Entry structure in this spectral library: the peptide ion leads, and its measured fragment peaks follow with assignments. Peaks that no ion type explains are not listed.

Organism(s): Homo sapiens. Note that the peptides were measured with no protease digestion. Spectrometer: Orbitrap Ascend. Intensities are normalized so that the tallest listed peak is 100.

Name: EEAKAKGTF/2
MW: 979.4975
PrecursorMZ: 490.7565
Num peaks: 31
120.08 20 F immonium
166.09 16 y1
231.10 17 a2
241.08 12 b2-H2O
259.09 6 b2
267.13 6 y2
306.14 4 y3-H2O
312.12 2 b3-H2O
317.19 2 y6-H2O 2+
317.68 3 y6-NH3 2+
326.19 4 y6 2+
352.71 2 y7-H2O 2+
358.21 2 internal AKGT
399.27 3 internal AKAK
426.23 3 y8 2+
434.24 2 y4-H2O
440.21 3 b4-H2O
452.25 7 y4
505.28 4 y5-H2O
511.25 10 b5-H2O
523.29 24 y5
633.37 2 y6-H2O
639.35 5 b6-H2O
651.38 20 y6
696.37 6 b7-H2O
704.41 4 y7-H2O
714.38 3 b7
722.42 62 y7
797.42 24 b8-H2O
815.43 21 b8
980.51 100 p
Confidence: high, 99%